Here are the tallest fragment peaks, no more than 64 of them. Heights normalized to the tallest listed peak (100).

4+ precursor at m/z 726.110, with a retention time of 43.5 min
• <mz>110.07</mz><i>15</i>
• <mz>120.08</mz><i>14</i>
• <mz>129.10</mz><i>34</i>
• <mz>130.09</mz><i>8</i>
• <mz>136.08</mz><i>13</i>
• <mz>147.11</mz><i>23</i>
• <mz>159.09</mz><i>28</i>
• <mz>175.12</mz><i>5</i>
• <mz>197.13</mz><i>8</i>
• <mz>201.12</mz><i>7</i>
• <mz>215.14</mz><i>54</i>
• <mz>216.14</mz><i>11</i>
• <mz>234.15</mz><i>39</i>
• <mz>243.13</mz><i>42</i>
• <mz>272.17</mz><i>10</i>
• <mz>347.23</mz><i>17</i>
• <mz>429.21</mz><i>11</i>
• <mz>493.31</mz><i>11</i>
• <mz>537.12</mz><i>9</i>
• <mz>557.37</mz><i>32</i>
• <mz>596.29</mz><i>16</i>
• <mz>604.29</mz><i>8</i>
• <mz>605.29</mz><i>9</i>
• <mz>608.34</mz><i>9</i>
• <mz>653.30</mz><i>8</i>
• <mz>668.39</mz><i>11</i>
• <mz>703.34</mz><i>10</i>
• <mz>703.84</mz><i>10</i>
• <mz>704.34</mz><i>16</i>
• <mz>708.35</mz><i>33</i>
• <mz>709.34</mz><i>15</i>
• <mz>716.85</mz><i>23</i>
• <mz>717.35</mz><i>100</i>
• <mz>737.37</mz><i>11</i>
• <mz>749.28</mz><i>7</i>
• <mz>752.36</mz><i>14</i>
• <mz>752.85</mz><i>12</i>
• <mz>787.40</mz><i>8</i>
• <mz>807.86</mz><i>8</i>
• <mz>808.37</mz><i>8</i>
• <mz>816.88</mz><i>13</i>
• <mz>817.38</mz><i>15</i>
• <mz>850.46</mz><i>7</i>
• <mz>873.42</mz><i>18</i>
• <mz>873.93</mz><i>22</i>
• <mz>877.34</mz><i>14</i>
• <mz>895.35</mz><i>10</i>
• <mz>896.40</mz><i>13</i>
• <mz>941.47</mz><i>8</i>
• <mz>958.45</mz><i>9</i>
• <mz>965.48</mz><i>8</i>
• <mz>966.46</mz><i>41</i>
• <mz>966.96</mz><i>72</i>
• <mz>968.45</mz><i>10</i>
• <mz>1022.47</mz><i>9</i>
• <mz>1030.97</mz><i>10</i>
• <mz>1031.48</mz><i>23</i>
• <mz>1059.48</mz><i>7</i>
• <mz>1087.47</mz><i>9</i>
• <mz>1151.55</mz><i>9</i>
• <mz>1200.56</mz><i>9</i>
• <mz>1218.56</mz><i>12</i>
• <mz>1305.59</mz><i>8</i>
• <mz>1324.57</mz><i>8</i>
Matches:
1) [+43.0058]-KAVEEKIEWLESHQDADIEDFKAK (prob. 0.95)
Mods: carbamylation on the N-terminus | Matched intensity: 39% | From protein: Endoplasmic reticulum chaperone BiP (HSPA5, P11021) | Species: Homo sapiens | Measured neutral mass: 2900.411 Da | Order taken from the database: K1-I7, S12-Q14, D15-A16, F21-A23
Interpreted peaks:
m/z 110.07: Imm-H
m/z 120.08: Imm-F
m/z 129.10: y(1)-H2O
m/z 130.09: y(1)-NH3
m/z 147.11: y(1)
m/z 159.09: Imm-W
m/z 201.12: y(2)-NH3
m/z 429.21: int. IEW
m/z 493.31: y(4)
m/z 608.34: y(5)
m/z 737.37: y(6)
m/z 752.36: y(13)++
m/z 807.86: y(14)-H2O++
m/z 808.37: y(14)-NH3++
m/z 816.88: y(14)++
m/z 817.38: y(14)++ iso1
m/z 850.46: y(7)
m/z 873.42: y(15)++
m/z 873.93: y(15)++ iso1
m/z 965.48: y(8)
m/z 966.46: y(16)++
m/z 966.96: y(16)++ iso1
m/z 1022.47: y(17)-NH3++
m/z 1030.97: y(17)++
m/z 1151.55: y(10)

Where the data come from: Biological source: Homo sapiens. Acquired with HCD fragmentation.